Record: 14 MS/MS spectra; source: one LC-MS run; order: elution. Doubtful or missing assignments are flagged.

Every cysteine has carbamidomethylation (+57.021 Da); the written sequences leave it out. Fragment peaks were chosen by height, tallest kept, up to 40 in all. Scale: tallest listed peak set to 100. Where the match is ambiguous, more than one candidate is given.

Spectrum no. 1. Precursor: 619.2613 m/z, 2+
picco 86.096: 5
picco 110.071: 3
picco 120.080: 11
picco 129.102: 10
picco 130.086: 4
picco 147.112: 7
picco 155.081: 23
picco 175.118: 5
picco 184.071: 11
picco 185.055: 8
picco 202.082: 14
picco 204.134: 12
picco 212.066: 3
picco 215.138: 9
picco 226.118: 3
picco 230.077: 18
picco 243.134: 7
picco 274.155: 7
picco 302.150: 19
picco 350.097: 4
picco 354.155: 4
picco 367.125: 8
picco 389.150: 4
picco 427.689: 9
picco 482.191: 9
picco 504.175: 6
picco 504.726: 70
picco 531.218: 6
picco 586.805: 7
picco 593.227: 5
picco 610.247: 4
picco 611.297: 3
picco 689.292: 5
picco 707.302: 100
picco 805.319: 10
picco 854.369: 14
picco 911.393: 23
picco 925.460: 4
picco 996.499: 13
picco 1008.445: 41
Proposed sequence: NDPGFPQM[Dioxidation]DGK
Chance of being right: 85%
Other contenders: none close
PTMs: dioxidation on M8
Order taken from the database: N1-D2, M8-D9
Ion assignments: y1 = 147.11, y2 = 204.13, y4 = 482.19, y5 = 610.25, y6 = 707.30, y6^2 = 354.16, y7 = 854.37, y7^2 = 427.69, y8 = 911.39, y9 = 1008.45, y9^2 = 504.73, b2 = 230.08, b5 = 531.22, y1-H2O = 129.10, y1-NH3 = 130.09, y5-NH3 = 593.23, y6-H2O = 689.29, b2-H2O = 212.07, b4-NH3 = 367.13, a2 = 202.08, internal-PG = 155.08, internal-PQ = 226.12, internal-PGF = 302.15, internal-PQM[Dioxidation] = 389.15, internal-PQM[Dioxidation]D = 504.18, imm(F) = 120.08

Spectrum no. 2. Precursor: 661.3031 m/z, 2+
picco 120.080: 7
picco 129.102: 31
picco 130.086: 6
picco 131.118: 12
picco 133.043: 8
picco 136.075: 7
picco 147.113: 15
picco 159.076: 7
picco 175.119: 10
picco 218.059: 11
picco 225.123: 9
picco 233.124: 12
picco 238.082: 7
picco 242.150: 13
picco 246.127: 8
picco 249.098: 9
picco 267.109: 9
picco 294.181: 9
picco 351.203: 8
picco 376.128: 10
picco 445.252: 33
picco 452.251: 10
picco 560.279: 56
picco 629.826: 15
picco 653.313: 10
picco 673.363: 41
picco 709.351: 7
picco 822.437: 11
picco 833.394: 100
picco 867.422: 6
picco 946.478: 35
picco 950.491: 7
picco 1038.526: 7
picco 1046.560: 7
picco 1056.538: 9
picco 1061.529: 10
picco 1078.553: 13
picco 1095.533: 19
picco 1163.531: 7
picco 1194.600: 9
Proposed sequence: GTGCICLN[Deamidated]GAAAR
Chance of being right: 99%
Other contenders: none close
PTMs: deamidation on N8
Order taken from the database: G1-T2, G3-C4, G9-A12
Ion assignments: y1 = 175.12, y5 = 445.25, y6 = 560.28, y7 = 673.36, y8 = 833.39, y9 = 946.48, y11 = 1163.53, b2 = 159.08, b4 = 376.13, internal-GC = 218.06, imm(C(cam)) = 133.04

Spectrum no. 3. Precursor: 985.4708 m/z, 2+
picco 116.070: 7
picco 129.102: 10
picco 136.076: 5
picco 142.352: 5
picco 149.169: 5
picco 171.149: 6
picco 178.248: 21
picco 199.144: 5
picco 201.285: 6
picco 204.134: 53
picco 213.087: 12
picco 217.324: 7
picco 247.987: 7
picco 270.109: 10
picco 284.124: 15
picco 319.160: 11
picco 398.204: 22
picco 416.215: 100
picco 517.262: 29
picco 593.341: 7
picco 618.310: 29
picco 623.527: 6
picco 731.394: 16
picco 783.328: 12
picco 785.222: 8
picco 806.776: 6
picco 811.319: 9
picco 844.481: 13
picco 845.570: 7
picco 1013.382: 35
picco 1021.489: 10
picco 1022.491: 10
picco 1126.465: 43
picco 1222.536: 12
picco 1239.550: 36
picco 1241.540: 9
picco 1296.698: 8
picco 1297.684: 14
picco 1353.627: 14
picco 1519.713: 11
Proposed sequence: ASE[Methyl]ENEHSDIIITTPDGK
Chance of being right: 50%
Other contenders: ASEENE[Methyl]HSDIIITTPDGK (15%); ASEE[Methyl]NEHSDIIITTPDGK (15%)
The fragments leave the site open.
Ion assignments, taking the likeliest candidate: y2 = 204.13, y3 = 319.16, y4 = 416.22, y5 = 517.26, y6 = 618.31, y7 = 731.39, y8 = 844.48, b7 = 811.32, b9 = 1013.38, b10 = 1126.47, b11 = 1239.55, y1-H2O = 129.10, y4-H2O = 398.20, b3-H2O = 284.12, a7 = 783.33, internal-PD = 213.09, internal-PDG = 270.11

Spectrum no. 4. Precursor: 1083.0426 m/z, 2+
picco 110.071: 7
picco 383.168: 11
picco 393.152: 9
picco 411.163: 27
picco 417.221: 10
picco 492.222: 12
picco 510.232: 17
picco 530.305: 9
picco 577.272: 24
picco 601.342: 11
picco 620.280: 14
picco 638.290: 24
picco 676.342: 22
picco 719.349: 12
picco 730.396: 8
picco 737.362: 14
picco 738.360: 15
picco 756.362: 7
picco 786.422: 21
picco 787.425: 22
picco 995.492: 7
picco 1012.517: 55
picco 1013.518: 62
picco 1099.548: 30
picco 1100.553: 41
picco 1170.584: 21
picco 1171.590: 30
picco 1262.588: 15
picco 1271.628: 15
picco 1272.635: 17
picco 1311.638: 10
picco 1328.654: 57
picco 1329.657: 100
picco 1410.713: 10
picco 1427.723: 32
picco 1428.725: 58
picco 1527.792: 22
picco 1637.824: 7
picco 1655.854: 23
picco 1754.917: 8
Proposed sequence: unknown

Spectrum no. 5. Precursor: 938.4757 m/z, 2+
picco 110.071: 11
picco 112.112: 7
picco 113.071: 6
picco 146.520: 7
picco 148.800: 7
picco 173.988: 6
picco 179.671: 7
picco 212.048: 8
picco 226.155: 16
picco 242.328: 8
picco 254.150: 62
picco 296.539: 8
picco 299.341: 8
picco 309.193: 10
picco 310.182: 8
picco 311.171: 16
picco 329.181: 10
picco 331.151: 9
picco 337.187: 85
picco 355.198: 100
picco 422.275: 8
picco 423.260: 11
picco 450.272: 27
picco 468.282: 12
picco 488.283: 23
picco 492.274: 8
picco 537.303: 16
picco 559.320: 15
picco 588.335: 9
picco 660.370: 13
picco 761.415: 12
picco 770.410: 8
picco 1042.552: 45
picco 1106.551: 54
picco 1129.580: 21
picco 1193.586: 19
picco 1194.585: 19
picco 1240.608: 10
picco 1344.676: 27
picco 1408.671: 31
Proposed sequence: [Delta:H(2)C(2)]-INTISQSPTM[Oxidation]TTAGQGVK
Chance of being right: 85%
Other contenders: none close
PTMs: an acetaldehyde adduct on the N-terminus and oxidation on M10
Order taken from the database: I1-N2, S5-Q6, P8-M10, G14-K18
Ion assignments: y5 = 488.28, y6 = 559.32, y7 = 660.37, y8 = 761.42, y11 = 1106.55, y12 = 1193.59, y14 = 1408.67, b2 = 254.15, b3 = 355.20, b4 = 468.28, b7 = 770.41, y11-CH4SO = 1042.55, y12-CH4SO = 1129.58, y14-CH4SO = 1344.68, b3-H2O = 337.19, b4-H2O = 450.27, b5-H2O = 537.30, a1 = 112.11, a2 = 226.16, internal-NTI-H2O = 311.17, internal-NTI = 329.18, y12 M+1 = 1194.59

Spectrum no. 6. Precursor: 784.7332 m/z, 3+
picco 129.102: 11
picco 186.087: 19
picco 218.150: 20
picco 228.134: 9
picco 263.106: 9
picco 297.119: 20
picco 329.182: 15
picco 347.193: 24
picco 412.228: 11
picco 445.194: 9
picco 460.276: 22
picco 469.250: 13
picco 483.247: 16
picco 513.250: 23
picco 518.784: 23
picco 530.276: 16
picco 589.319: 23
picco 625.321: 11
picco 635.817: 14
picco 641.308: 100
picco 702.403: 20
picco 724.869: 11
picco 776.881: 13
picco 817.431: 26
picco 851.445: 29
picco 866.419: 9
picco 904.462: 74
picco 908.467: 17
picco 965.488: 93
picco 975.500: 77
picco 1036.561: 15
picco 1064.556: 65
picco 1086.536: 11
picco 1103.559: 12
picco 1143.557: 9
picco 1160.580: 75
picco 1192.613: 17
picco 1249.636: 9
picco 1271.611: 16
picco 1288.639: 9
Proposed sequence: VM[Dioxidation]IHQPLGGVQGQASDIEIEAK
Chance of being right: 85%
Other contenders: none close
PTMs: dioxidation on M2
Order taken from the database: V1-M2, I3-H4, P6-L7, A21-K22
Ion assignments: y2 = 218.15, y3 = 347.19, y4 = 460.28, y5 = 589.32, y6 = 702.40, y7 = 817.43, y8 = 904.46, y9 = 975.50, y10 = 1103.56, y11 = 1160.58, y12 = 1288.64, b2 = 263.11, b4 = 513.25, b5 = 641.31, b7 = 851.45, b8 = 908.47, b9 = 965.49, b9^2 = 483.25, b10 = 1064.56, b11 = 1192.61, b12 = 1249.64, b12^2 = 625.32, b14^2 = 724.87, y1-H2O = 129.10, y3-H2O = 329.18, y10-NH3 = 1086.54, y11-NH3 = 1143.56, y12-NH3 = 1271.61, y12-H2O^2 = 635.82, a10 = 1036.56, internal-QG = 186.09, internal-VQ = 228.13, internal-SDIE = 445.19

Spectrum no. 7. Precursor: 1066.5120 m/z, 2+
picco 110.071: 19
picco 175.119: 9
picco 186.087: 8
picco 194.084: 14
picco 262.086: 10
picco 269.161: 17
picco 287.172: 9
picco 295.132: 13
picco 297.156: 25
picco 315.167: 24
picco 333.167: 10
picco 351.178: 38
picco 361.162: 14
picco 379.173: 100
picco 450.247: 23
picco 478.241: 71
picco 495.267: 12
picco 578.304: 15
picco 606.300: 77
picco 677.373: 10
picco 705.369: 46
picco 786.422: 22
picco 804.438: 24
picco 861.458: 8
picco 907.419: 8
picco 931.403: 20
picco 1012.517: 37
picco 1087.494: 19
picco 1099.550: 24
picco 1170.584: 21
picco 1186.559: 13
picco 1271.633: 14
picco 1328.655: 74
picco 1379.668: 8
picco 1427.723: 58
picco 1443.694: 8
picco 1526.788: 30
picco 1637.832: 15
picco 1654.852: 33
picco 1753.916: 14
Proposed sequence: GGSIINM[Oxidation]ASVVGVHGNAGQANY
Chance of being right: 90%
Other contenders: none close
PTMs: oxidation on M7
Order taken from the database: G1-I4, I5-M7, A8-V10, G12-V13, H14-Y22
Ion assignments: y9 = 931.40, y11 = 1087.49, y12 = 1186.56, y15 = 1443.69, b4 = 315.17, b4-H2O = 297.16, a4 = 287.17, imm(H) = 110.07

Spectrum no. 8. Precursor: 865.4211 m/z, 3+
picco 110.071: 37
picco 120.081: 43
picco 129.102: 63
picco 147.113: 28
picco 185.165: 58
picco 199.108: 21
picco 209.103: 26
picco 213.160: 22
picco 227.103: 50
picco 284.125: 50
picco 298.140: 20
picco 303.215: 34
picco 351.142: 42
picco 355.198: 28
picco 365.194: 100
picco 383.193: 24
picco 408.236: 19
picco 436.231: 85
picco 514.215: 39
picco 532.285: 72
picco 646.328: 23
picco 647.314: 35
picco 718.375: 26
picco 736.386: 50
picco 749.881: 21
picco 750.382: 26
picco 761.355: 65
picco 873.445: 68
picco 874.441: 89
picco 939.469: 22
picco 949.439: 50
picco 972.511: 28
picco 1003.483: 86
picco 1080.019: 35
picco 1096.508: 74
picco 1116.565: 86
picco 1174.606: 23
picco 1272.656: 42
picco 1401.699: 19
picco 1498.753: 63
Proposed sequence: LNHAPEATDFPEGVIELNN[Deamidated]NDRK
Chance of being right: 85%
Other contenders: LNHAPEATDFPEGVIELN[Deamidated]NNDRK (10%)
The fragments leave the site open.
PTMs: deamidation on N19
Order taken from the database: L1-H3, P5-D9, G13-V14, N20-D21
Ion assignments, taking the likeliest candidate: y1 = 147.11, y2 = 303.22, y4 = 532.29, y5 = 647.31, y6 = 761.36, y7 = 874.44, y8 = 1003.48, y9 = 1116.57, y11 = 1272.66, y12 = 1401.70, y13 = 1498.75, y13^2 = 749.88, y19^2 = 1080.02, b3 = 365.19, b4 = 436.23, b9 = 949.44, b10 = 1096.51, y1-H2O = 129.10, a4 = 408.24, internal-VI-CO = 185.17, internal-PE-CO = 199.11, internal-HA = 209.10, internal-VI = 213.16, internal-PE = 227.10, internal-PEG = 284.13, internal-APE = 298.14, internal-PEGV = 383.19, internal-PEATD = 514.22, imm(H) = 110.07, imm(F) = 120.08, y13^2 M+1 = 750.38

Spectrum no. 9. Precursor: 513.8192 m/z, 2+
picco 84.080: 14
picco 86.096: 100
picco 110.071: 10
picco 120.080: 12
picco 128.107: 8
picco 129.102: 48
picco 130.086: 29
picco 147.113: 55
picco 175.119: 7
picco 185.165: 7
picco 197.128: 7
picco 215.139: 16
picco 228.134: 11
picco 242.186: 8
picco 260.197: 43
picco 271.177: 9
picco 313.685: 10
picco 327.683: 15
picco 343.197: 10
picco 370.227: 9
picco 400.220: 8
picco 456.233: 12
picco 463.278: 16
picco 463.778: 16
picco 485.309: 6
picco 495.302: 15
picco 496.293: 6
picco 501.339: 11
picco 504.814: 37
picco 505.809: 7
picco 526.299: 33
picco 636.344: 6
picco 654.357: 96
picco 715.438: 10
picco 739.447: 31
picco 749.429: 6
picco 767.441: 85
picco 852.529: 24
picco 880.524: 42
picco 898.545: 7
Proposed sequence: [Acetyl]-LRVDQILK
Chance of being right: 85%
Other contenders: none close
PTMs: acetylation on the N-terminus
Order taken from the database: L1-R2, V3-D4
Ion assignments: y1 = 147.11, y2 = 260.20, y4 = 501.34, y6 = 715.44, b4 = 526.30, b5 = 654.36, b5^2 = 327.68, b6 = 767.44, b7 = 880.52, y1-H2O = 129.10, y1-NH3 = 130.09, y2-H2O = 242.19, b5-H2O = 636.34, b6-H2O = 749.43, a1 = 128.11, a6 = 739.45, a7 = 852.53, parent-H2O^2 = 504.81, imm(K-NH3) = 84.08, imm(L/I) = 86.10

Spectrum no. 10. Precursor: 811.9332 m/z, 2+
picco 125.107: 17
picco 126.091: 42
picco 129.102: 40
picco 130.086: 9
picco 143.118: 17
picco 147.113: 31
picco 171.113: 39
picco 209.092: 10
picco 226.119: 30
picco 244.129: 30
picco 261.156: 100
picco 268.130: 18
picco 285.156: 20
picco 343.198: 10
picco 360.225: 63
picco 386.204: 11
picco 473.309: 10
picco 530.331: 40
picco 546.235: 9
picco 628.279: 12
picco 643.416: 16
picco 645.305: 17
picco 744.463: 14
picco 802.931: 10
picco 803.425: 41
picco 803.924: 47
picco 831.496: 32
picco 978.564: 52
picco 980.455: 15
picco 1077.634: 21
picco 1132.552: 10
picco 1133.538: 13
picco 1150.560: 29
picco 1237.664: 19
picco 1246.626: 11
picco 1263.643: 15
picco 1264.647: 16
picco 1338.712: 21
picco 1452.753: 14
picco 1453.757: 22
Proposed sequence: [Acetyl]-KNTCVFSTLGIVNK
Chance of being right: 90%
Other contenders: none close
PTMs: acetylation on the N-terminus
Order taken from the database: none
Ion assignments: y1 = 147.11, y2 = 261.16, y3 = 360.23, y4 = 473.31, y5 = 530.33, y6 = 643.42, y7 = 744.46, y8 = 831.50, y9 = 978.56, y10 = 1077.63, y11 = 1237.66, y12 = 1338.71, y13 = 1452.75, b1 = 171.11, b2 = 285.16, b3 = 386.20, b4 = 546.24, b5 = 645.31, b8 = 980.46, b10 = 1150.56, b11 = 1263.64, y1-H2O = 129.10, y1-NH3 = 130.09, y2-NH3 = 244.13, y3-NH3 = 343.20, b2-NH3 = 268.13, b5-NH3 = 628.28, b10-H2O = 1132.55, b10-NH3 = 1133.54, b11-NH3 = 1246.63, a1 = 143.12, parent-H2O^2 = 802.93, parent-NH3^2 = 803.43, parent-NH3^2 M+1 = 803.92, b11 M+1 = 1264.65, y13 M+1 = 1453.76

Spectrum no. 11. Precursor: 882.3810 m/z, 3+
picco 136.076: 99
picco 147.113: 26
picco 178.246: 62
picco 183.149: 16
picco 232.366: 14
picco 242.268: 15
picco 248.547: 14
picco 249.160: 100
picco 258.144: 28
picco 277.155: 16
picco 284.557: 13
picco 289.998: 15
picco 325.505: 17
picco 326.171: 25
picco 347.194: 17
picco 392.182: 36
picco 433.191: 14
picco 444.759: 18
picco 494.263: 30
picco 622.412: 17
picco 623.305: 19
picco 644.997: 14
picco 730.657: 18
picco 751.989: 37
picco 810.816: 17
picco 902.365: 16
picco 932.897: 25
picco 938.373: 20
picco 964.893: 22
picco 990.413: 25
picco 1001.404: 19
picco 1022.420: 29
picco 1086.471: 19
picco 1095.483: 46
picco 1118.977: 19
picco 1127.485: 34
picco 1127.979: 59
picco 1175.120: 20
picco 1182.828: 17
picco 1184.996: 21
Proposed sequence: LYDPLDTENYM[Oxidation]ASNDLLEFAEK, carrying a calcium ion in place of two protons (+37.947 Da) at an undetermined site
Chance of being right: 40%
Other contenders: none close
Ion assignments: y1 = 147.11, y3 = 347.19, y4 = 494.26, y5 = 623.31, y16^2 = 964.89, y17^2 = 1022.42, y19^2 = 1127.49, y19^3 = 751.99, y20^2 = 1185.00, b2 = 277.16, b3 = 392.18, y2-H2O = 258.14, y16-CH4SO^2 = 932.90, y17-CH4SO^2 = 990.41, y19-CH4SO^2 = 1095.48, y19-NH3^2 = 1118.98, a2 = 249.16, internal-DPL = 326.17, imm(Y) = 136.08, y19^2 M+1 = 1127.98

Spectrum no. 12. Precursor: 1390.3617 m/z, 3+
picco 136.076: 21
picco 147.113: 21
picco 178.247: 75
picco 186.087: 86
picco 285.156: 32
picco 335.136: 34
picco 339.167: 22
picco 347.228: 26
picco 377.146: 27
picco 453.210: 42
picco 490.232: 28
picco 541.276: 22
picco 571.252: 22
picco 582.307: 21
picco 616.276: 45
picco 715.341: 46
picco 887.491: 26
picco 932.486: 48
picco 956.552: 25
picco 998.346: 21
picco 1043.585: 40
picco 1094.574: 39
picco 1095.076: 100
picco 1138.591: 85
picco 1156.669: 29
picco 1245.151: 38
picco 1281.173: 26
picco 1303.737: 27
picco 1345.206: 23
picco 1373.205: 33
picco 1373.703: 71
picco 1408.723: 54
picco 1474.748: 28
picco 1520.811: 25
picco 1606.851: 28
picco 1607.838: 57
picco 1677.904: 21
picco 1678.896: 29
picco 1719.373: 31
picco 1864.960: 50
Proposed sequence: ANIGNYVFNDLMAGQAN[Deamidated]VSPAGVWASSEFLSNRPIESIK with an M+1 precursor
Chance of being right: 55%
Other contenders: ANIGNYVFNDLMAGQANVSPAGVWASSEFLSNRPIESIK with an M+2 precursor (25%); ANIGNYVFNDLMAGQ[Deamidated]ANVSPAGVWASSEFLSNRPIESIK with an M+1 precursor (5%)
The extra dalton could be deamidation or an isotope peak.
Ion assignments, taking the likeliest candidate: y1 = 147.11, y3 = 347.23, y8 = 956.55, y9 = 1043.59, y10 = 1156.67, y11 = 1303.74, y14 = 1606.85, y16^2 = 932.49, y20^2 = 1094.57, y23^2 = 1245.15, y26^2 = 1373.21, y27^2 = 1408.72, b2 = 186.09, b4-NH3 = 339.17, b5-NH3 = 453.21, b6-NH3 = 616.28, b7-NH3 = 715.34, internal-NIG = 285.16, internal-GNY = 335.14, internal-FND = 377.15, internal-FNDL = 490.23, internal-PAGVWA = 582.31, imm(Y) = 136.08, y20^2 M+1 = 1095.08, y26^2 M+1 = 1373.70

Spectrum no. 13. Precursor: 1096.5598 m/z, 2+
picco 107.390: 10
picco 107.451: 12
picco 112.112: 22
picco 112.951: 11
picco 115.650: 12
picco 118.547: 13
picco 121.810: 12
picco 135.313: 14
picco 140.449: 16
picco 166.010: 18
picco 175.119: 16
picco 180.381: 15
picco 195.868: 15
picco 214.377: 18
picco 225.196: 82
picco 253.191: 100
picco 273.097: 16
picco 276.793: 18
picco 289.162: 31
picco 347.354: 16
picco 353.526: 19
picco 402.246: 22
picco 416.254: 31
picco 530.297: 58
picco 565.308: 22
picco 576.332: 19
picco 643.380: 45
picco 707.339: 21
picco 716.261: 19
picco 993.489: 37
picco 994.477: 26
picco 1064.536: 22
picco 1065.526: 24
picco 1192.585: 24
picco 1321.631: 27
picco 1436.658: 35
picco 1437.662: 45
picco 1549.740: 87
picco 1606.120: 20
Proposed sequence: [Delta:H(2)C(2)]-IIYNILDEQAWNQYLNR
Chance of being right: 85%
Other contenders: none close
PTMs: an acetaldehyde adduct on the N-terminus
Order taken from the database: I1-I2, W11-Q13
Ion assignments: y1 = 175.12, y2 = 289.16, y3 = 402.25, y4 = 565.31, y7 = 993.49, y8 = 1064.54, y9 = 1192.59, y10 = 1321.63, y11 = 1436.66, y12 = 1549.74, b2 = 253.19, b3 = 416.25, b4 = 530.30, b5 = 643.38, a1 = 112.11, a2 = 225.20, y11 M+1 = 1437.66

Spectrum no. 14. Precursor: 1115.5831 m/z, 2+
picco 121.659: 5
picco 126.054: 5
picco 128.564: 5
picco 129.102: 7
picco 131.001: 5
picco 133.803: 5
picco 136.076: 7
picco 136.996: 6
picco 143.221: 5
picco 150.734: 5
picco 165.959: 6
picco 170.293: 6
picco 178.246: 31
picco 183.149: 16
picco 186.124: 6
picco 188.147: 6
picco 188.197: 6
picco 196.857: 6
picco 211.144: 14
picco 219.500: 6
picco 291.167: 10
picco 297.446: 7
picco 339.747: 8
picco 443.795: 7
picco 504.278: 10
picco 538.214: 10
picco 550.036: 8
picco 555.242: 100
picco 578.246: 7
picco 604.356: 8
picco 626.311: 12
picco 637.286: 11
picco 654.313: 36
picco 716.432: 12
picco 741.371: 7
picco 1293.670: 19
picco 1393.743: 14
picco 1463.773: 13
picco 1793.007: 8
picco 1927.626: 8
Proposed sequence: [Delta:H(2)C(2)]-LADNDVIAVDAYEVLVNVSGK
Chance of being right: 35%
Other contenders: none close
Ion assignments: y3 = 291.17, y5 = 504.28, y7 = 716.43, y12 = 1293.67, y14 = 1463.77, b2 = 211.14, b5 = 555.24, b6 = 654.31, y1-H2O = 129.10, y2-H2O = 186.12, b5-NH3 = 538.21, b6-NH3 = 637.29, a2 = 183.15, a6 = 626.31, imm(Y) = 136.08

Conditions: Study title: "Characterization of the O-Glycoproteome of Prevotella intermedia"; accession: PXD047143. Organism of origin: Prevotella intermedia ATCC 25611 = DSM 20706. Sample details: strain: ATCC 25611. The protein sample was treated with trypsin for digestion. Instrument = Orbitrap Fusion Lumos.